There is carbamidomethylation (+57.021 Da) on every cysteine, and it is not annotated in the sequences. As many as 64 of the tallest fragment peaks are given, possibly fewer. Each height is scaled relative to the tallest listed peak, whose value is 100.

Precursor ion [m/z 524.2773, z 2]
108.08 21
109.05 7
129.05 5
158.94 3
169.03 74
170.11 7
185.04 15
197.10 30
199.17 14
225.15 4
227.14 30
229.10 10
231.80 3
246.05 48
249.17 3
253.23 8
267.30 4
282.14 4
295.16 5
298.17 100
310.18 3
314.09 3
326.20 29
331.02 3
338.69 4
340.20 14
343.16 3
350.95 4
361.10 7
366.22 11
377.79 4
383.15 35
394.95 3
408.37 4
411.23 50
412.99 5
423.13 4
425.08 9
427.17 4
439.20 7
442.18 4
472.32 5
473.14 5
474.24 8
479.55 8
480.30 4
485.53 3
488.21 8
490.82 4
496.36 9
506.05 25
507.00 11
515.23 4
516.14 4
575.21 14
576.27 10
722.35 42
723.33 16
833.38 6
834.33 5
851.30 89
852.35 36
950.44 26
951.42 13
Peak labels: 298.17 a3, 851.30 y7, 169.03 a2, 246.05 y2, 722.35 y6, 852.35 y7 iso1, 197.10 b2, 326.20 b3, 950.44 y8, 723.33 y6 iso1, 575.21 y5, 951.42 y8 iso1, 474.24 y4, 361.10 y3, 833.38 y7-18, 515.23 prec-18^2, 343.16 y3-18
Call: PVEFTIDAR - very strong, 99%
Modifications: none
Error: +0.4 ppm
Explained intensity: 56%
Cleavages seen: 7 of 8
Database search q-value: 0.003
Source protein: Filamin-C (FLNC, Q14315)
Residues: 1559-1567
Measured neutral mass: 1046.540 Da
Peptide ends: one end was not made by the enzyme
Order not fixed by the main ion series: A8-R9

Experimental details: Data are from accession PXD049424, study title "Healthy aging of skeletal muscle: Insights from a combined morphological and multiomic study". Material from Homo sapiens was analysed. The sample: material: skeletal muscle biopsy; clinical group: healthy (no neuromuscular disorder); extract: whole tissue protein lysate, tryptic digest. Enzymatic digestion was performed using trypsin. Instrument = Orbitrap Fusion Lumos; fragmentation = HCD. Fragment m/z values are accurate only to about 0.5.